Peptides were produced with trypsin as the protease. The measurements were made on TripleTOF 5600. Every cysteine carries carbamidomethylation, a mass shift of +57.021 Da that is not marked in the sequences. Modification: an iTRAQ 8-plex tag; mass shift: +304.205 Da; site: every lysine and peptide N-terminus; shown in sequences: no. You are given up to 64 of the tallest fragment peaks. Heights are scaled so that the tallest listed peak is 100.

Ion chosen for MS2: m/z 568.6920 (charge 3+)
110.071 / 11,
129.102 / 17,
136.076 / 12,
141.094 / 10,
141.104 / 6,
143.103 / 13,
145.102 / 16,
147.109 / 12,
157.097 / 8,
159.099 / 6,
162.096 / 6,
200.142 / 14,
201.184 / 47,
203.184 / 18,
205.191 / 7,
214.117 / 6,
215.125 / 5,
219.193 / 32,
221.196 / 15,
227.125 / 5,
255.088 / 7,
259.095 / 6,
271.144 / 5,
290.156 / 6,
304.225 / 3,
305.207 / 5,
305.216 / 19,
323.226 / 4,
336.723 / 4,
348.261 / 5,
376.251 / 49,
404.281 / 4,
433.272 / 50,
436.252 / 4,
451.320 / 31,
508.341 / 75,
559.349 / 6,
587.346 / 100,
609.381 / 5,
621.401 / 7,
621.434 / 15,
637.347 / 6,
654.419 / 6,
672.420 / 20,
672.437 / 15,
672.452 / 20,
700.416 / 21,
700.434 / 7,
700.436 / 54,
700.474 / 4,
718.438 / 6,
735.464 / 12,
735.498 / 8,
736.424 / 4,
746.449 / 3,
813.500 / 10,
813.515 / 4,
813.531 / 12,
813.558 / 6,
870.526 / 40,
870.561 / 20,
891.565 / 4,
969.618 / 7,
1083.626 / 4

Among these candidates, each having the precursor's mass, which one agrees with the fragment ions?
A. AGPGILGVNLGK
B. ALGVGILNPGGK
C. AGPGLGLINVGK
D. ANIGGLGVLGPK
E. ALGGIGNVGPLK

A, AGPGILGVNLGK. The counts of b and y ions that match are 12 for A, 3 for B, 7 for C, 2 for D and 2 for E.

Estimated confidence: 0.99
Identified fragments: 129.10 -> int(GV-CO); 157.10 -> int(GV); 214.12 -> int(VN); 348.26 -> a1; 376.25 -> b1; 433.27 -> b2; 451.32 -> y1; 508.34 -> y2; 559.35 -> a4; 587.35 -> b4; 621.43 -> y3; 672.44 -> a5; 700.43 -> b5; 718.44 -> y4-NH3; 735.46 -> y4; 813.52 -> b6; 870.53 -> b7; 891.57 -> y6; 969.62 -> b8